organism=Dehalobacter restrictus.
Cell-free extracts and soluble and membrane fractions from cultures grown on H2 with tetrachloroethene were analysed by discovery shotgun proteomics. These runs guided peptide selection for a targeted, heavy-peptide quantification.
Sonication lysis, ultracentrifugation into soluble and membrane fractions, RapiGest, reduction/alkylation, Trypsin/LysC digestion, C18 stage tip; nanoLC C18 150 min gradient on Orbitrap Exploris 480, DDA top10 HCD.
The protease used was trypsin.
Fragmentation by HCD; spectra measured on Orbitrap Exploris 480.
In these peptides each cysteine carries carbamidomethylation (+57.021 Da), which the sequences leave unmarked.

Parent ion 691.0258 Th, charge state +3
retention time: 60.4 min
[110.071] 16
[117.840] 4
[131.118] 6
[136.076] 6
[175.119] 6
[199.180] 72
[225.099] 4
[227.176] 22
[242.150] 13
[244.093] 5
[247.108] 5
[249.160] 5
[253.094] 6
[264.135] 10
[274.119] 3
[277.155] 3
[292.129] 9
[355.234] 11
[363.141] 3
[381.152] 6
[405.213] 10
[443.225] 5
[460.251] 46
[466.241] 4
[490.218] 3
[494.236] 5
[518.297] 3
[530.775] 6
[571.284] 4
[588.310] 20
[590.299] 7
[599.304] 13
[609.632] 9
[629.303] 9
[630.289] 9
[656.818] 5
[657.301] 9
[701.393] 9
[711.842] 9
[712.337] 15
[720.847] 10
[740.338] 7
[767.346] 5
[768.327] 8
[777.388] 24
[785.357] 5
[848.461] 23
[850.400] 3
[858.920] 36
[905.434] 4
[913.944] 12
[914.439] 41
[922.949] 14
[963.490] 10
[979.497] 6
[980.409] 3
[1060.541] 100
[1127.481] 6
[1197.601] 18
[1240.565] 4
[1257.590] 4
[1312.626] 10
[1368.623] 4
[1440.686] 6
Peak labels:
1060.541	y9
199.180	a2
460.251	y4
914.439	y15-NH3(2+)
858.920	y14(2+)
777.388	y13(2+)
848.461	y7
227.176	b2
588.310	y5
1197.601	y10
110.071	H immonium
712.337	y12-NH3(2+)
922.949	y15(2+)
242.150	LQ internal
599.304	y10(2+)
913.944	y15-H2O(2+)
355.234	b3
720.847	y12(2+)
1312.626	y11
405.213	LQY internal
963.490	y8
264.135	QY-CO internal
292.129	QY internal
711.842	y12-H2O(2+)
701.393	y6
590.299	y10-H2O(2+)
979.497	y16(2+)
1440.686	y12
175.119	y1
136.076	Y immonium
381.152	QDH internal
253.094	DH internal
530.775	y9(2+)
249.160	YI-CO internal
443.225	y4-NH3
656.818	y11(2+)
494.236	IQDH internal
244.093	QD internal
225.099	DH-CO internal
571.284	y5-NH3
850.400	y14-NH3(2+)
518.297	b4
277.155	YI internal
Match: LLQYIQDHPDFIQPTSR
Confidence: secure
Formula: C94H143N25O28; Calculated mass: 2070.0534 Da; Explained intensity: 85%; Measured neutral mass: 2070.056 Da